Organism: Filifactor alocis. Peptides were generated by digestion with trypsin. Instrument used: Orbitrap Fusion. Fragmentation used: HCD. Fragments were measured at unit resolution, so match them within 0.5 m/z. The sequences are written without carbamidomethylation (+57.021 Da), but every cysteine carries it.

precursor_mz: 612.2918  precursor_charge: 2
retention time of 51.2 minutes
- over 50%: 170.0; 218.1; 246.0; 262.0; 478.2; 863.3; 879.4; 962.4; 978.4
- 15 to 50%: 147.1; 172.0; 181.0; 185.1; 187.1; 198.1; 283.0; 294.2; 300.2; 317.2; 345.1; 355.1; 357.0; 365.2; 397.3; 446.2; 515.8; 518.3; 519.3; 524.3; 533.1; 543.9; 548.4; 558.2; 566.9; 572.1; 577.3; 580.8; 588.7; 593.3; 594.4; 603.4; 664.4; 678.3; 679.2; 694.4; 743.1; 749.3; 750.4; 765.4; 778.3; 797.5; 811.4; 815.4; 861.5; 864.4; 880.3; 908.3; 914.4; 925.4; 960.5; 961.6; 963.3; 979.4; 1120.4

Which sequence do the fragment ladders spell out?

The precursor ion at m/z 612.2918 carries charge 2+, so its neutral mass is 1222.569 Da.

y fragments, read from the C-terminus, starting with one water and one proton (19.018):
y1 147.1: +128.1 = K/Q
y3 317.2: +170.1 = a gap, perhaps A + V, or G + L/I
y4 446.2: +129.0 = E
y5 593.3: +147.1 = maybe F, or M(+15.99)
y6 694.4: +101.1 = T
y7 765.4: +71.0 = A
y8 879.4: +114.0 = N
y9 978.4: +99.0 = V
Last y ion to MH+: 245.2 = a gap, perhaps M + N

b series, N-terminal end first, starting from the mass of a proton (1.007):
b2 246.0: +245.0 = a gap, perhaps M + N
b3 345.1: +99.1 = V
b ion 778.3: +433.2 = an unresolved gap

These steps get as far as [245.0]VNAT[147.1]E[170.1](K/Q), leaving the gaps open.

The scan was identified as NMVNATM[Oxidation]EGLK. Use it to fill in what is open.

Gap 245.0 -> NM (245.083)
Gap 147.1 -> M[Oxidation] (147.035)
Gap 170.1 -> GL (170.106)
Calculated mass 1222.569 Da; observed 1222.569 Da.

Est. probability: 0.95
Peak identities: 147.1 y1, 218.1 a2, 246.0 b2, 300.2 y3-NH3, 317.2 y3, 345.1 b3, 446.2 y4, 593.3 y5, 603.4 p-H2O(2+), 694.4 y6, 765.4 y7, 778.3 b7, 879.4 y8, 880.3 y8 M+1, 960.5 y9-H2O, 978.4 y9, 979.4 y9 M+1